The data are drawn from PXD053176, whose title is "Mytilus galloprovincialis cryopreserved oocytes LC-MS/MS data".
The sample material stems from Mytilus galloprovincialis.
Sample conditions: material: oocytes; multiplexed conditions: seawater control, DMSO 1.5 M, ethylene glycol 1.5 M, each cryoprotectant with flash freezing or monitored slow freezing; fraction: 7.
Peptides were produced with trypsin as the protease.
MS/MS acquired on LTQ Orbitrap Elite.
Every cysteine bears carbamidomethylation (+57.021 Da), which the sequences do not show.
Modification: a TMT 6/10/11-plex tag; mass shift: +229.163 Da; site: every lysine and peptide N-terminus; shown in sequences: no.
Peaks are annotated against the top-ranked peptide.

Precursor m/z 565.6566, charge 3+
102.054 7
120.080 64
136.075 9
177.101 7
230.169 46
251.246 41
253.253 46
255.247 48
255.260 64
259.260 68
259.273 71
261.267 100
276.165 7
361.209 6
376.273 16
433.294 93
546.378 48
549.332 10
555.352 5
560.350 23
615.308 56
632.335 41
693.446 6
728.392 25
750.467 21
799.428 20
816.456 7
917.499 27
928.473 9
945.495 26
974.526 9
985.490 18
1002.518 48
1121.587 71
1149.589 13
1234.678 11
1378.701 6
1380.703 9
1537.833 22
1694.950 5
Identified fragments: 376.273 [y1] | 433.294 [y2] | 546.378 [y3] | 693.446 [y4] | 750.467 [y5] | 361.209 [b1] | 632.335 [b3] | 816.456 [b5] | 945.495 [b6] | 1002.518 [b7] | 1149.589 [b8] | 615.308 [b3-NH3] | 728.392 [b4-NH3] | 799.428 [b5-NH3] | 928.473 [b6-NH3] | 985.490 [b7-NH3] | 917.499 [a6] | 974.526 [a7] | 1121.587 [a8] | 1694.950 [parent] | 102.054 [Imm-E] | 120.080 [Imm-F] | 230.169 [intact tag]
Ranking:
1. MRDIAEGFLGK 0.99
Chemical formula: C70[13C]8H129N17[15N]2O20S
Matched intensity: 56%
Observed mass: 1693.948 Da
Stretches of unproven order: R2-D3, I4-A5